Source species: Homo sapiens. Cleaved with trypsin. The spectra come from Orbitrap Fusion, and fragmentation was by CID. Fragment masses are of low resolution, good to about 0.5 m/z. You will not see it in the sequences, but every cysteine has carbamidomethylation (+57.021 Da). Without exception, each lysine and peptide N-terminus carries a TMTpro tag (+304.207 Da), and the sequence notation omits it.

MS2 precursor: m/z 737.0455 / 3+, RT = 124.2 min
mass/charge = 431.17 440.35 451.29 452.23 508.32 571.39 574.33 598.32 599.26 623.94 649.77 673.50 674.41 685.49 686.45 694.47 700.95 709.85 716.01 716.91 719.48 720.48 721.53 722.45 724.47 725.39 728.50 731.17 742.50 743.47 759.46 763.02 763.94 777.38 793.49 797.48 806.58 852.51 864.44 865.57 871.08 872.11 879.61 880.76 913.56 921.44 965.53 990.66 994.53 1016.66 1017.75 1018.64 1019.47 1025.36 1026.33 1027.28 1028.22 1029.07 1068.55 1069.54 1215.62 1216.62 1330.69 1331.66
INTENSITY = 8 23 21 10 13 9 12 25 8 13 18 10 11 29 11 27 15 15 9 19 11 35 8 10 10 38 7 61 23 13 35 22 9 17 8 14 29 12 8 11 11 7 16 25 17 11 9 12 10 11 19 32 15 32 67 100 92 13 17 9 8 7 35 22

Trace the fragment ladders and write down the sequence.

With m/z 737.0455 and charge 3+, the precursor has a neutral mass of 2208.115 Da.

For the y series, read from the C-terminus and start from water plus a proton (19.018):
y1 451.29: +432.27 = K(+304.21)
y2 598.32: +147.03 = F
y3 685.49: +87.17 = S
y4 742.50: +57.01 = G
y5 879.61: +137.11 = H
y6 994.53: +114.92 = D
The gap from the last y ion to the whole peptide (MH+) is 1214.59, which corresponds to an unread stretch

b series from the N-terminal end, starting value H+ (1.007):
b(n) 777.38: +776.37 = an unread stretch
b(n) 864.44: +87.06 = S
b(n) 921.44: +57.00 = G
b(n) 1068.55: +147.11 = F
b(n) 1215.62: +147.07 = F
b(n) 1330.69: +115.07 = D

These steps get as far as [gap 776.37]SGFFDHGSFK, leaving the gaps open.

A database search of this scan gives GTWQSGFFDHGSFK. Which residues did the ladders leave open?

(+304.21)-GTWQ weighs 776.414, for the gap of 776.37.
Calculated mass 2208.125 Da; observed 2208.115 Da.

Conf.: 99%
Peak annotations: 440.35: y5++, 451.29: y1, 571.39: y7++, 598.32: y2, 599.26: y2 isotope, 673.50: y9++, 685.49: y3, 686.45: y3 isotope, 716.91: y10++, 724.47: y4-H2O, 725.39: b10-H2O++ or y4-NH3, 731.17: precursor-H2O+++, 742.50: y4, 743.47: y4 isotope, 759.46: b4-H2O, 763.02: b11++, 777.38: b4, 797.48: b12-H2O++, 806.58: b12++, 864.44: b5, 871.08: b13-H2O++, 879.61: y5, 921.44: b6, 994.53: y6, 1068.55: b7, 1069.54: b7 isotope, 1215.62: b8, 1216.62: b8 isotope, 1330.69: b9, 1331.66: b9 isotope